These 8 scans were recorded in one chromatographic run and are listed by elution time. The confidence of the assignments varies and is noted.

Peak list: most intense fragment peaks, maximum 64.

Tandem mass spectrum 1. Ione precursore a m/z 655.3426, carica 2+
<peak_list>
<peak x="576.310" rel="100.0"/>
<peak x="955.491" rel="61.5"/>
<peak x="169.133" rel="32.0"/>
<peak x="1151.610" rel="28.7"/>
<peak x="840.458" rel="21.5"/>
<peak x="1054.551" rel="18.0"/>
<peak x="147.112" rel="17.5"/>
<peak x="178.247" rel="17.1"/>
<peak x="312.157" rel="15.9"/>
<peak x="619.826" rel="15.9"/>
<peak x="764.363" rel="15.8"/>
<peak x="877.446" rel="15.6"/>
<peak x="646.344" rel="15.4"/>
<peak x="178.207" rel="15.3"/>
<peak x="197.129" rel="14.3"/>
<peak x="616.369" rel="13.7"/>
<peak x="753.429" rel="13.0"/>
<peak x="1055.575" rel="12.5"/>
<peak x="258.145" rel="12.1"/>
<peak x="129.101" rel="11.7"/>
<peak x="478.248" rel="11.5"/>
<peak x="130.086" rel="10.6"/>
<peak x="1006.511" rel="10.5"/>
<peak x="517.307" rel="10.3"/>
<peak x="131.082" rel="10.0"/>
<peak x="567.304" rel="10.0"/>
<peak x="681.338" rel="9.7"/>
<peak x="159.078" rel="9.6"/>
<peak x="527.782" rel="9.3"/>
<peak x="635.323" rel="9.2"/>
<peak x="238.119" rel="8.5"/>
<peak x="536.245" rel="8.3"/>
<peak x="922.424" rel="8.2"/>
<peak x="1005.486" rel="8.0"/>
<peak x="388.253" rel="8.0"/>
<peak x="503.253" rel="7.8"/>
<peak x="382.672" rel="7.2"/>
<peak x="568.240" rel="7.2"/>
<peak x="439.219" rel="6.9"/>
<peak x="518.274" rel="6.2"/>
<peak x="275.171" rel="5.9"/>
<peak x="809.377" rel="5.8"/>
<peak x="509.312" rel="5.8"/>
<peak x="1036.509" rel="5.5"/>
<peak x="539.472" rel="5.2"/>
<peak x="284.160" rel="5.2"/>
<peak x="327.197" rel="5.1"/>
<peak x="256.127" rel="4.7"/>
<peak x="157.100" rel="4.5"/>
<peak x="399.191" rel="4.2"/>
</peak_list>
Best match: unassigned

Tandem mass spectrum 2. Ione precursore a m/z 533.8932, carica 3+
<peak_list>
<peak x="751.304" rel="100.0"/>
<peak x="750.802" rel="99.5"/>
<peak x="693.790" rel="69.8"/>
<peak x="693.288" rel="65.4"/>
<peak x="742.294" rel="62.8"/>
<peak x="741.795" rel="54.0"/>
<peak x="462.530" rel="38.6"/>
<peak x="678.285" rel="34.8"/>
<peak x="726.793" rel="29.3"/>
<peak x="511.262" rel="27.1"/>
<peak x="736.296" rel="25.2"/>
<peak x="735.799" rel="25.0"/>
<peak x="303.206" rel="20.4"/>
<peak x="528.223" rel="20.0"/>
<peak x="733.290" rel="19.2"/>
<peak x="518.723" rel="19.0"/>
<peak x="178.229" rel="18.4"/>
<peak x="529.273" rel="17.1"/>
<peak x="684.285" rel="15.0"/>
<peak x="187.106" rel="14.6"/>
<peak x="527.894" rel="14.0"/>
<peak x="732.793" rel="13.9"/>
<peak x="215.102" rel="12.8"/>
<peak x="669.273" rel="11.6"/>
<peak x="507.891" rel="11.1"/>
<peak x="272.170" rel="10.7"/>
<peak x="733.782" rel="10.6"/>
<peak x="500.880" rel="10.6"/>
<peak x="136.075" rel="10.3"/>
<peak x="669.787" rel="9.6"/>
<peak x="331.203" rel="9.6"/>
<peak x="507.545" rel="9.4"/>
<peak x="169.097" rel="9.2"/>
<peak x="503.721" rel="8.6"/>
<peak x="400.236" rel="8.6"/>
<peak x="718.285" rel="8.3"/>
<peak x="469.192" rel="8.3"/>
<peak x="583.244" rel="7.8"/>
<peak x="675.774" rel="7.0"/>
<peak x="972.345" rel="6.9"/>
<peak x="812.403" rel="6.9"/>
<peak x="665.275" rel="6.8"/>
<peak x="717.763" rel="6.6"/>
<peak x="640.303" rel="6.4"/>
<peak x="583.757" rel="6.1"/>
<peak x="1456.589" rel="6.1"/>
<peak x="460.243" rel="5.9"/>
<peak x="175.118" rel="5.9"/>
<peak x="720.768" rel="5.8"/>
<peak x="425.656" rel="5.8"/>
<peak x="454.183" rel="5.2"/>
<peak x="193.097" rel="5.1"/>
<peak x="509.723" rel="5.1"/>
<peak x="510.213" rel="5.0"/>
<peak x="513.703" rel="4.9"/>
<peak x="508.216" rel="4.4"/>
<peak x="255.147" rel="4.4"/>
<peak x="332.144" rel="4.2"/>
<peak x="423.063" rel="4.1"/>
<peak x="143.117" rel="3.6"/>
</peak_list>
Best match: VDGYEVSPGEEQPR plus a calcium ion in place of two protons (+37.947 Da), site not determined
Reliability: probable
Fragment assignments:
y1 175.118
y2 272.170
y3 400.236
y4 529.273
y8^2 469.192
y9^2 518.723
y10^2 583.244
y12^2 693.288
y12^3 462.530
y13^2 750.802
b2 215.102
y2-NH3 255.147
y4-H2O 511.262
y9-H2O^2 509.723
y9-NH3^2 510.213
y12-H2O^2 684.285
y13-H2O^2 741.795
y13-NH3^2 742.294
a2 187.106
precursor-H2O^3 527.894
precursor-NH3^3 528.223
Imm-Y 136.075
y12^2 13C 693.790
y13^2 13C 751.304

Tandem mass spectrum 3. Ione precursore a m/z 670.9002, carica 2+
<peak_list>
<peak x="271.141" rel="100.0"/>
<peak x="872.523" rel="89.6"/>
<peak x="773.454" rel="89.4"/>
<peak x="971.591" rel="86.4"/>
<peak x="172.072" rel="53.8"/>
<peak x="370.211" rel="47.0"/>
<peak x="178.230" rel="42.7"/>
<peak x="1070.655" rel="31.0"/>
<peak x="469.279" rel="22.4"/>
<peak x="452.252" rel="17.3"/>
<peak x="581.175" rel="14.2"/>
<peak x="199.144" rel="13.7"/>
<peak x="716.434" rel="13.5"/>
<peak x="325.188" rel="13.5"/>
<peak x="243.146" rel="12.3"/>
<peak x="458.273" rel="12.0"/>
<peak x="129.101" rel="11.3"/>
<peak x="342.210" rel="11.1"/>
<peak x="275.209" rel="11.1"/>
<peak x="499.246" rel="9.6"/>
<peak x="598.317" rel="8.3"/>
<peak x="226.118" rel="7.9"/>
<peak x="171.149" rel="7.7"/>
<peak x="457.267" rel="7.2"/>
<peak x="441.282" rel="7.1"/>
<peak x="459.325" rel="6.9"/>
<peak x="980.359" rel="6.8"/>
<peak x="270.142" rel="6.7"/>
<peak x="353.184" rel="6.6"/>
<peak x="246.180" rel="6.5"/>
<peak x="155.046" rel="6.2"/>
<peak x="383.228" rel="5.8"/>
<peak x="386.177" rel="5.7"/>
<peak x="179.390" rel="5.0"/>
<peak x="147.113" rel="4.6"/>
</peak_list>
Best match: none found

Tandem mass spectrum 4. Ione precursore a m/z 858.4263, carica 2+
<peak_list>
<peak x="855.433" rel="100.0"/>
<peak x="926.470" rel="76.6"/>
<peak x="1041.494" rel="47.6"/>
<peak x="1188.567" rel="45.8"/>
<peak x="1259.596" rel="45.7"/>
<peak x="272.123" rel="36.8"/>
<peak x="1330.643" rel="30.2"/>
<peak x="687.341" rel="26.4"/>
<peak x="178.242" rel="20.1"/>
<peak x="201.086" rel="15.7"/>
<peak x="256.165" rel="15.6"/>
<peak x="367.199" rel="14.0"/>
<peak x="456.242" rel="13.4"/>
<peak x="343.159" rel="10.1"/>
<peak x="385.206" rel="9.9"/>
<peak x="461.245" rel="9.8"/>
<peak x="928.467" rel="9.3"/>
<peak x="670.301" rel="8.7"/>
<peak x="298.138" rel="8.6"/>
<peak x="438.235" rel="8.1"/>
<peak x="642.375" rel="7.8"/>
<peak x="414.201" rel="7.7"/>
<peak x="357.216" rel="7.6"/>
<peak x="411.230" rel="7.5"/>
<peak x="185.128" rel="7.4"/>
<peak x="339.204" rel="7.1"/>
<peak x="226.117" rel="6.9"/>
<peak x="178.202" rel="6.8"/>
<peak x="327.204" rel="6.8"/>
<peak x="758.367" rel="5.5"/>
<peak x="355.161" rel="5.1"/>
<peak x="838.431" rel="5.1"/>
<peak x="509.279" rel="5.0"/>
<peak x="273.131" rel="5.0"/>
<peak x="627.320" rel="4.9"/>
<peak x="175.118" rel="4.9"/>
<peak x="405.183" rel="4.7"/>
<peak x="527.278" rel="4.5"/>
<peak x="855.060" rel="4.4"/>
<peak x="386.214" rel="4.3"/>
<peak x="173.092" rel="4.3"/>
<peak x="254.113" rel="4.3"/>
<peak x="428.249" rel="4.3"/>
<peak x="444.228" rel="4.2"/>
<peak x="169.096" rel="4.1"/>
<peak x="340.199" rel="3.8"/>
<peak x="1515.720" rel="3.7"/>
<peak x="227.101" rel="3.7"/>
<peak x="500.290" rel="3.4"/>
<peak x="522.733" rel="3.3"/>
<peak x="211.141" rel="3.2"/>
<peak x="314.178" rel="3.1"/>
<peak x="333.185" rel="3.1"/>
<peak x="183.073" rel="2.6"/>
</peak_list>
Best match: unidentified

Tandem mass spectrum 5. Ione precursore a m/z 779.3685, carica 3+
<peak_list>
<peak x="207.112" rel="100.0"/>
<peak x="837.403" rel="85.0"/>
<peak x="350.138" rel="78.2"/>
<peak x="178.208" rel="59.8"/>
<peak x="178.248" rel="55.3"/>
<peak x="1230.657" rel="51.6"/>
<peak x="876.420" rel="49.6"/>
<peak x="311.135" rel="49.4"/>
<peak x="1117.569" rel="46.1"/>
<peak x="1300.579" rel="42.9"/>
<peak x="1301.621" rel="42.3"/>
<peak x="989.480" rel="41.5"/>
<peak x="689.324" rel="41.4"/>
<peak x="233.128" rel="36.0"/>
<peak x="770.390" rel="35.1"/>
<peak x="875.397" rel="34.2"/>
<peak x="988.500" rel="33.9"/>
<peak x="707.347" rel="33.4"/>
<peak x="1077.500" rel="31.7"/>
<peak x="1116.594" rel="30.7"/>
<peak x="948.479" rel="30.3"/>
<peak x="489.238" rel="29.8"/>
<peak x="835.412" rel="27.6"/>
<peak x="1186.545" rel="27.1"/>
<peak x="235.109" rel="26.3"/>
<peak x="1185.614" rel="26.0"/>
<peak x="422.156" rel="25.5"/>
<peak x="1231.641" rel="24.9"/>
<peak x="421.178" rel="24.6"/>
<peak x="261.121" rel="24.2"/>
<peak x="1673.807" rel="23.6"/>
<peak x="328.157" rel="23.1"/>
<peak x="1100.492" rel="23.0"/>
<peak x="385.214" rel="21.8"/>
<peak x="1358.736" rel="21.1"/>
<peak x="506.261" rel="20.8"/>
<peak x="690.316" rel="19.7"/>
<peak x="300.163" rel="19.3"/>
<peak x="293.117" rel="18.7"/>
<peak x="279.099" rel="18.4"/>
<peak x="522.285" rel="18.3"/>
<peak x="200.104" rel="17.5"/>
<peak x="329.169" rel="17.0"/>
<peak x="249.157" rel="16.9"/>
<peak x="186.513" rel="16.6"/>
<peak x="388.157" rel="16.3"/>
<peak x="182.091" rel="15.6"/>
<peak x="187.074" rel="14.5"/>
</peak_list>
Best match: AYDALEPYIDSTTM(ox)NIHHTK
Reliability: probable
Fragment assignments:
y3 385.214
y4 522.285
y11 1300.579
y12^2 707.347
y14 1673.807
y14^2 837.403
b2 235.109
b3 350.138
b4 421.178
a2 207.112
internal PYID 489.238

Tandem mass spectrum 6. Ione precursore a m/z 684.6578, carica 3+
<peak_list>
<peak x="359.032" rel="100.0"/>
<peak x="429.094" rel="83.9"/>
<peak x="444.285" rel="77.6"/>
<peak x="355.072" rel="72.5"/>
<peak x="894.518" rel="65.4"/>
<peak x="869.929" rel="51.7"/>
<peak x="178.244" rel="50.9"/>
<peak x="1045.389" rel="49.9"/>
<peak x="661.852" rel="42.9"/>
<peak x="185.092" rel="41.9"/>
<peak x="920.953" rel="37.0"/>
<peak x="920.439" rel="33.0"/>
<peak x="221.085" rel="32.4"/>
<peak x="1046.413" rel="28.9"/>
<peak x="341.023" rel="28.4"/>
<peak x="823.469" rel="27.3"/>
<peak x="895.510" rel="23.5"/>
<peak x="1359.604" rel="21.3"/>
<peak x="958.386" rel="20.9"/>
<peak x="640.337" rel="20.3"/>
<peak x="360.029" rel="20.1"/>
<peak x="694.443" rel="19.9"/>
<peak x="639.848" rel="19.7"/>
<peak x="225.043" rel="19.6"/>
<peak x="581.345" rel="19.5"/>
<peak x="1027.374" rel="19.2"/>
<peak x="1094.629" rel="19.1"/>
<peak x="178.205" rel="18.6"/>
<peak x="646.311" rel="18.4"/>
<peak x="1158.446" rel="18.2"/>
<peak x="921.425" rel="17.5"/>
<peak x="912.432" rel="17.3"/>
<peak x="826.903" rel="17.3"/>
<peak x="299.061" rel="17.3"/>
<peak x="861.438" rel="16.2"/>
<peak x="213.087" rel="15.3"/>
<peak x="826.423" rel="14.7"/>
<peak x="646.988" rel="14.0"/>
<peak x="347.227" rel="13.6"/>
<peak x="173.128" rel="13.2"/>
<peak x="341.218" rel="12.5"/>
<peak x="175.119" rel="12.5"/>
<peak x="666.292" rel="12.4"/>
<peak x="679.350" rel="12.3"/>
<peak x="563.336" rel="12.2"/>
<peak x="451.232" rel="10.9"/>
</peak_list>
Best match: DPTSYDGAESIAELHPSIK, carrying a sodium ion in place of a proton (+21.982 Da) at an undetermined site
Reliability: probable
Fragment assignments:
y3 347.227
y4 444.285
y5 581.345
y6 694.443
y7 823.469
y8 894.518
y10 1094.629
y15^2 826.423
y16^2 869.929
y17^2 920.439
b2 213.087
b10 1045.389
b11 1158.446
y5-H2O 563.336
b10-H2O 1027.374
a2 185.092
internal AELH 451.232

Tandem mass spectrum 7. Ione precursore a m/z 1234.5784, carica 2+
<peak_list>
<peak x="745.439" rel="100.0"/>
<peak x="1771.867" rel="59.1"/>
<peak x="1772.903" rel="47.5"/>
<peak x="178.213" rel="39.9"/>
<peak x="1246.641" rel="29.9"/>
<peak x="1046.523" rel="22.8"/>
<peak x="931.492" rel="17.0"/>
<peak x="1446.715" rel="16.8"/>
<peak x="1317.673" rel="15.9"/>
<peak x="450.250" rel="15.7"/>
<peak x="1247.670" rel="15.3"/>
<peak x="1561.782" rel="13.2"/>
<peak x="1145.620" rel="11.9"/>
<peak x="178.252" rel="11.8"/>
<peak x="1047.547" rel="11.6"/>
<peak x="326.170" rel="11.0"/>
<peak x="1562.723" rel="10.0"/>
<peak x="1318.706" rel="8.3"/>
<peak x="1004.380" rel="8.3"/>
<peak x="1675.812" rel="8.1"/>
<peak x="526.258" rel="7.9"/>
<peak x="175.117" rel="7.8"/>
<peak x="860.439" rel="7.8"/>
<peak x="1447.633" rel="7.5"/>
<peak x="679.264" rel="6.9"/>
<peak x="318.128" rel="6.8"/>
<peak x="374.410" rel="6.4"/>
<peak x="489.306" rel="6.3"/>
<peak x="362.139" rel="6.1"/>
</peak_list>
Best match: no peptide assigned

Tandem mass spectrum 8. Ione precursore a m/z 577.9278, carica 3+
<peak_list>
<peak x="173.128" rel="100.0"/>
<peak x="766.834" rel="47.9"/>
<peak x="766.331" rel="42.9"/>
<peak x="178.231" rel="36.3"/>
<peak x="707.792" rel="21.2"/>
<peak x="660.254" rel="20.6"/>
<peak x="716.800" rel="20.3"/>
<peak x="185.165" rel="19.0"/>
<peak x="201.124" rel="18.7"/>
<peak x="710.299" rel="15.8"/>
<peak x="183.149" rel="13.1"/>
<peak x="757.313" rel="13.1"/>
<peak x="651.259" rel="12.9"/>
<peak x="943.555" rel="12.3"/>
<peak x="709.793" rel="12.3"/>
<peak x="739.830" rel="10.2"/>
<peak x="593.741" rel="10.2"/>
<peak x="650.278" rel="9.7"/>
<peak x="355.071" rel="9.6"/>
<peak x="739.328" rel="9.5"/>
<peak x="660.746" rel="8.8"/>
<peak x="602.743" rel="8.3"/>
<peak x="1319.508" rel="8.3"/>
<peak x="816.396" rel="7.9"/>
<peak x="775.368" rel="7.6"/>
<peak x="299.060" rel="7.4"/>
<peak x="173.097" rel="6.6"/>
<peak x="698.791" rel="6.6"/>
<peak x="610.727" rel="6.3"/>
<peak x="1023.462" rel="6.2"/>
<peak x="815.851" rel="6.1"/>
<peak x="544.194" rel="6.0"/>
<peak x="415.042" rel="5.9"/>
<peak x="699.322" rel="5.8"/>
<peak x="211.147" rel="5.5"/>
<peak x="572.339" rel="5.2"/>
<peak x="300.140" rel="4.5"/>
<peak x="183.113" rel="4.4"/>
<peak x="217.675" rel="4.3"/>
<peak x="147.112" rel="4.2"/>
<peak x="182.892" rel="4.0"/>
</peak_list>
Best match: TVLVDEGDLDKEFDV + a calcium ion in place of two protons (+37.947 Da) (site open)
Reliability: possible
Fragment assignments:
y10^2 602.743
y11 1319.508
y11^2 660.254
y12^2 709.793
y13^2 766.331
y14^2 815.851
b2 201.124
y10-H2O^2 593.741
y11-H2O^2 651.259
y13-H2O^2 757.313
b2-H2O 183.113
a2 173.128
y12^2 13C 710.299
y13^2 13C 766.834

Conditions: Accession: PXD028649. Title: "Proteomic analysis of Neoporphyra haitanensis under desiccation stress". Origin (species): Pyropia haitanensis. Conditions of this sample: material: thalli; treatment: desiccation to 5% relative water content. Digestion protease: trypsin. Acquired on Orbitrap Fusion Lumos with HCD.